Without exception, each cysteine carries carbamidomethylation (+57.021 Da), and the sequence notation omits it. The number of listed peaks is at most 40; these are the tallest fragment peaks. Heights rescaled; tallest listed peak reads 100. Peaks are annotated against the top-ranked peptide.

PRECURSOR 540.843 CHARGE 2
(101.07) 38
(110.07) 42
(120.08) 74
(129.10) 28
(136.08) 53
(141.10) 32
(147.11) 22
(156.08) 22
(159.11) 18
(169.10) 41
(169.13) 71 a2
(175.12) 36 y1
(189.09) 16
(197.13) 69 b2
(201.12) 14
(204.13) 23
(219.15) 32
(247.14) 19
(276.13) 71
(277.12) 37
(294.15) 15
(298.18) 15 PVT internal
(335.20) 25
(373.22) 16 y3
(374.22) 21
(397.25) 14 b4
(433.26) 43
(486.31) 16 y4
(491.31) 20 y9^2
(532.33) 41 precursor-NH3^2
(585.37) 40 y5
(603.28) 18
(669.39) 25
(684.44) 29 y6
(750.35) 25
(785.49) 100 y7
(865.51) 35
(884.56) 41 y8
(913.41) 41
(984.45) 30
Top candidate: VPVTVVIPTR, 99%
Mods: none; Elemental formula: C50H89N13O13; Matched intensity: 37%; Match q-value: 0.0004; Taxon: Gallus gallus; Precursor neutral mass: 1079.671 Da

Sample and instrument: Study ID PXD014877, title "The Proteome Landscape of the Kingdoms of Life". Sample conditions: organism: Gallus gallus; fraction: high-pH fraction 7. The protein sample was treated with trypsin for digestion. Data were collected with HCD fragmentation on Q Exactive.